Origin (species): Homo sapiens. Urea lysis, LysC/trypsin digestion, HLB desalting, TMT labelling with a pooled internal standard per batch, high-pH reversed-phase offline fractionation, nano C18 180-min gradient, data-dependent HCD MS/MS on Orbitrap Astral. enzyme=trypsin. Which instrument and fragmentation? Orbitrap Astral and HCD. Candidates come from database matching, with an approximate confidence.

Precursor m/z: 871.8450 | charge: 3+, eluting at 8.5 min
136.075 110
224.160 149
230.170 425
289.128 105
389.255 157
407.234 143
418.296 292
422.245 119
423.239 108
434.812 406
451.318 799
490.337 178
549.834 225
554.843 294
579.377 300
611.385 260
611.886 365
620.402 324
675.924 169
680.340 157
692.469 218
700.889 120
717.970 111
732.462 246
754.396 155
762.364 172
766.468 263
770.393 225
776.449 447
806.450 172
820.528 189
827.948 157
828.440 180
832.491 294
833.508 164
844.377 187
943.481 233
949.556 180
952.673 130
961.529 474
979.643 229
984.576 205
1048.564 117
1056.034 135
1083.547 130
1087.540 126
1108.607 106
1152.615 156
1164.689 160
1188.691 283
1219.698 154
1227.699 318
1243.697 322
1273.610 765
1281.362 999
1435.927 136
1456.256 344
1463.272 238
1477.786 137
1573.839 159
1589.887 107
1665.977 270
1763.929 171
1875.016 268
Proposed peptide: [TMTpro]-LK[TMTpro]EELQLSDEQLQK[TMTpro]
Confidence in the match: 99%
Other contenders: none in contention
PTMs: a TMTpro tag on the N-terminus, a TMTpro tag on K2 and a TMTpro tag on K14 | Elemental formula: C97[13C]21H200N22[15N]6O36 | Monoisotopic mass: 2612.5207 Da | Error: -2.9 ppm | Matched intensity: 26% | Protein: von Willebrand factor A domain-containing protein 8 (VWA8, A3KMH1) | Residues: 553-566 | Residues the ladder does not order: Q6-D9
Peaks accounted for:
ion	m/z
b1+	418.296
y1+	451.318
b4++	554.843
y2+	579.377
b5++	611.385
b5++ M+1	611.886
y3+	692.469
b8-H2O++	766.468
y4+	820.528
y5+	949.556
b11++	961.529
b3+	979.643
y12+	1763.929